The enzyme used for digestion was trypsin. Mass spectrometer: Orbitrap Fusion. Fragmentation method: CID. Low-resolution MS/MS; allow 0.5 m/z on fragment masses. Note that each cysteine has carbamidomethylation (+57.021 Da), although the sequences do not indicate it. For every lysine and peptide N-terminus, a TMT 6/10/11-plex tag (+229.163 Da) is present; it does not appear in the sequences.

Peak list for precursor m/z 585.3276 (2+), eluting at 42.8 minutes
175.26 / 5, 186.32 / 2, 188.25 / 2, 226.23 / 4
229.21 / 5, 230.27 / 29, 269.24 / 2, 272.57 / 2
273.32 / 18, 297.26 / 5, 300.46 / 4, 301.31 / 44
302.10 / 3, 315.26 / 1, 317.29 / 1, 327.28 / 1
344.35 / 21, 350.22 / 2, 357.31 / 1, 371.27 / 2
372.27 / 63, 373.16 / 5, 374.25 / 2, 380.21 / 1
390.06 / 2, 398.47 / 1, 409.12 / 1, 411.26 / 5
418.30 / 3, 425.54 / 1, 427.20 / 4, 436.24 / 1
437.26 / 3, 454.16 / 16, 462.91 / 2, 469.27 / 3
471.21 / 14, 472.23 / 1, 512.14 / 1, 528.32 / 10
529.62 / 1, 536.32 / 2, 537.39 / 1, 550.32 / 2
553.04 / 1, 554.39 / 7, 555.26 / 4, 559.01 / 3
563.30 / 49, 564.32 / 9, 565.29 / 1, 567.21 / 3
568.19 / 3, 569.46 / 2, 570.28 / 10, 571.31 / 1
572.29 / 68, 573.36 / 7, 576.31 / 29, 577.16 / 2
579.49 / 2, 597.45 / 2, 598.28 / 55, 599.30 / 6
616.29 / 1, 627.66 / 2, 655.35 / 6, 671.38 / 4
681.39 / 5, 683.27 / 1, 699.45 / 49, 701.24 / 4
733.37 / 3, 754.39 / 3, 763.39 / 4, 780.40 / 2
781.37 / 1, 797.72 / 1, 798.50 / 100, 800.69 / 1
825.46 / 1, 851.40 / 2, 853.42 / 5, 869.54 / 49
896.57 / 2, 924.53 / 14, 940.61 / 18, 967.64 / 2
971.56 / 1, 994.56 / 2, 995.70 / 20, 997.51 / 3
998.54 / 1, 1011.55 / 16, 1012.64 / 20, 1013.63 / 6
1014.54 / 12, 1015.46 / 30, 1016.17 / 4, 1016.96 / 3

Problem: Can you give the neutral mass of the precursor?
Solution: 1168.641 Da, where the mass equals 2 times (m/z − 1.00728).

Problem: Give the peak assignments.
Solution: y1 = 175.26, y5 = 471.21, y6 = 572.29, y8 = 798.50, y9 = 869.54, b1 = 301.31, b2 = 372.27, b3 = 469.27, b4 = 598.28, b5 = 699.45, b7 = 853.42, b8 = 924.53, b9 = 995.70, y2-NH3 = 229.21, y5-NH3 = 454.16, y6-H2O = 554.39, b5-H2O = 681.39, a1 = 273.32, a2 = 344.35, a4 = 570.28, parent-H2O++ = 576.31, b2 iso1 = 373.16, y5 iso1 = 472.23, y6 iso1 = 573.36, b4 iso1 = 599.30

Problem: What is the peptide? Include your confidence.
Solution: {"AAPETPGAAR": "firm"}

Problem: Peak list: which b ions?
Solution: b1, b2, b3, b4, b5, b7, b8 and b9.

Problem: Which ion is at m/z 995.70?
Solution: The annotation at m/z 995.70 is b9, which stands for the first 9 residues (AAPETPGAA), charge 1+.